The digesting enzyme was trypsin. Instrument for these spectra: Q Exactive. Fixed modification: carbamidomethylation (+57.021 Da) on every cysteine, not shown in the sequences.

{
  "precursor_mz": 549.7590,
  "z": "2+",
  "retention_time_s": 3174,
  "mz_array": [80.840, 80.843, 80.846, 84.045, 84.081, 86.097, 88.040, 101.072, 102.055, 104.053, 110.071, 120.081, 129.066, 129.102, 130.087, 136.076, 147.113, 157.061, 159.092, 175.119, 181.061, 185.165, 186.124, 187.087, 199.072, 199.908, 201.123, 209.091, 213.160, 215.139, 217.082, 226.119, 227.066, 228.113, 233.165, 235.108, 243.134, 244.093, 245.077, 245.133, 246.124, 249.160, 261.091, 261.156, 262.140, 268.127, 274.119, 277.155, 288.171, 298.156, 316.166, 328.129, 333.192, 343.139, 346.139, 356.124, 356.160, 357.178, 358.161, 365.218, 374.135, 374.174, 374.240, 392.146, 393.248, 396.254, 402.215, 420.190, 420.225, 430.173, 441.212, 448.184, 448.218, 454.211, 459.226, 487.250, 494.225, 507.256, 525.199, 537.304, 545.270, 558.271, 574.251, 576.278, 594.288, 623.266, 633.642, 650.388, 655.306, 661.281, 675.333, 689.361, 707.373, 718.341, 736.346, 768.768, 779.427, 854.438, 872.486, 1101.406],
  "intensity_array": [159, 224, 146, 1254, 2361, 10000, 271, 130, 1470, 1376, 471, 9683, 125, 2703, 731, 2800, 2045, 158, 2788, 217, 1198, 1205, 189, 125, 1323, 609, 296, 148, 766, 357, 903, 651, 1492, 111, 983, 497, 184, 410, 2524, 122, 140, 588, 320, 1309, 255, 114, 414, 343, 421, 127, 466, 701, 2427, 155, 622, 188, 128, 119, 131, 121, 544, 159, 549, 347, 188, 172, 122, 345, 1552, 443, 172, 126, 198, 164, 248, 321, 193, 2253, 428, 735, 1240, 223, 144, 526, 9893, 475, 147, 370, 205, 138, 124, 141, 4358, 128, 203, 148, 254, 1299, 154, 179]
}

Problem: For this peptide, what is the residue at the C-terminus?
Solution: Lysine, K.

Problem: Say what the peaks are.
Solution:
* 84.045 = Imm-E-H2O
* 84.081 = Imm-K-NH3
* 86.097 = Imm-L/I
* 88.040 = Imm-D
* 102.055 = a1
* 120.081 = Imm-F
* 129.102 = y1-H2O
* 130.087 = y1-NH3
* 147.113 = y1
* 159.092 = Imm-W
* 201.123 = int LS
* 217.082 = a2
* 227.066 = b2-H2O
* 245.077 = b2
* 246.124 = int SW-CO
* 274.119 = int SW
* 316.166 = y2-NH3
* 333.192 = y2
* 374.135 = b3-H2O
* 392.146 = b3
* 402.215 = y3-H2O
* 420.225 = y3
* 448.184 = int SSSW
* 507.256 = y4
* 574.251 = b5-H2O
* 576.278 = y5-H2O
* 594.288 = y5
* 661.281 = b6-H2O
* 689.361 = y6-H2O
* 707.373 = y6
* 854.438 = y7

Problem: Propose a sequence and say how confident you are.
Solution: EDFLSSSWK - 0.99
Further peaks fit a co-eluting peptide: YSKDEIMELYLNK (3+, m/z 549.28): y2 261.156, y3 374.240, b4 494.225, y4 537.304, b5 623.266, y5 650.388, b6 736.346, y6 779.427